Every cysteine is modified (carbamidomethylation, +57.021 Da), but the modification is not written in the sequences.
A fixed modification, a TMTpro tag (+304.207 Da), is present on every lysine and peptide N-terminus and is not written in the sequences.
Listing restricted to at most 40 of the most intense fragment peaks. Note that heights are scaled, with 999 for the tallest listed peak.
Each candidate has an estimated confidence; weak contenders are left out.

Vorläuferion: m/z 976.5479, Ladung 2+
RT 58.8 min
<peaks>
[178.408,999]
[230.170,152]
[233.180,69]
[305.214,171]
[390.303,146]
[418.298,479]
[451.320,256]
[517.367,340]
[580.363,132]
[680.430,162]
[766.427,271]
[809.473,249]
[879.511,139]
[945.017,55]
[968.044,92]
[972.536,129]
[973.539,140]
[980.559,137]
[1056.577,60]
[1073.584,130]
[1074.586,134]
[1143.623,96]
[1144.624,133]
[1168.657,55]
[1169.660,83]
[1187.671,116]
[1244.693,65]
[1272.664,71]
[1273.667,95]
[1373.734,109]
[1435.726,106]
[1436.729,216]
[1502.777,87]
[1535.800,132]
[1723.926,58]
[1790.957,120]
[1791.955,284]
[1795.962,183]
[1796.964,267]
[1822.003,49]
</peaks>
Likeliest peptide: LVYEYTLGEEK
Confidence: almost certain
PTMs: only the fixed ones; Formula: C78[13C]14H144N14[15N]4O27; Explained intensity: 53%; Stretches of unproven order: G8-E9
Ions assigned:
305.214: whole tag
390.303: a1
418.298: b1
451.320: y1
517.367: b2
580.363: y2
680.430: b3
766.427: y4
809.473: b4
879.511: y5
972.536: b5
973.539: b5+i
980.559: y6
1073.584: b6
1074.586: b6+i
1143.623: y7
1144.624: y7+i
1168.657: b7-H2O
1272.664: y8
1273.667: y8+i
1435.726: y9

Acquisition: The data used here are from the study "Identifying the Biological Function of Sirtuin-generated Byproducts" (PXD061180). Biological source: Homo sapiens. Sample details: strain: HCT116; material: cell lysate; extract: soluble fraction after 48-58 °C heat gradient; multiplexed treatments: water control, O-acetyl-ADP-ribose, ADP-ribose, nicotinamide, NAD, AMP (1 mM each). The digesting enzyme was trypsin. How were the spectra acquired? On Orbitrap Fusion Lumos, using HCD.